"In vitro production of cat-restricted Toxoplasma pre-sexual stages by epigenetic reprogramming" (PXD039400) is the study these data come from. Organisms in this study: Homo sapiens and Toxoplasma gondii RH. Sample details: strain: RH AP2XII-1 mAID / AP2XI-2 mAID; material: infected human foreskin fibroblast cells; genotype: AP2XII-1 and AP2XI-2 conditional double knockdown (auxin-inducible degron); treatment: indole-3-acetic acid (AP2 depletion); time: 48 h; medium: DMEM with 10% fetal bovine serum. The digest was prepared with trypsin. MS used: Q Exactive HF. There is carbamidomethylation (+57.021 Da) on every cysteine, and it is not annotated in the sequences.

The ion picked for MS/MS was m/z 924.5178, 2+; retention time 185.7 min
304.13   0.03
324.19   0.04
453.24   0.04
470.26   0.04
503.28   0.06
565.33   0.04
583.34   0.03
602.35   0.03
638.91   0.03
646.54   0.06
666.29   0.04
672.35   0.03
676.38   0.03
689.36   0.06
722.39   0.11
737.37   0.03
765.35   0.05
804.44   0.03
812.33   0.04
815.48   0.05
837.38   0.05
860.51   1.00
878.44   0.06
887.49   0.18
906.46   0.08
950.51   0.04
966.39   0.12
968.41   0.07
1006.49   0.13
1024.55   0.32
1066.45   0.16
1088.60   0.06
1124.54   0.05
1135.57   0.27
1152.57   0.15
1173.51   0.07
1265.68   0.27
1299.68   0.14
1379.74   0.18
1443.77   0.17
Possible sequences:
1) QLVEIIQHGLDDQVLK: 90%
Elemental formula: C82H138N22O26
Mass error: +3.1 ppm
Bonds covered: 5 of 15
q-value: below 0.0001
Species: Toxoplasma gondii
Annotated peaks:
b3-NH3 324.19
b4-NH3 453.24
b4 470.26
b5-H2O 565.33
b5 583.34
y5 602.35
b12-H2O^2+ 672.35
y8 887.49
y9 1024.55
y10-NH3 1135.57
y11 1265.68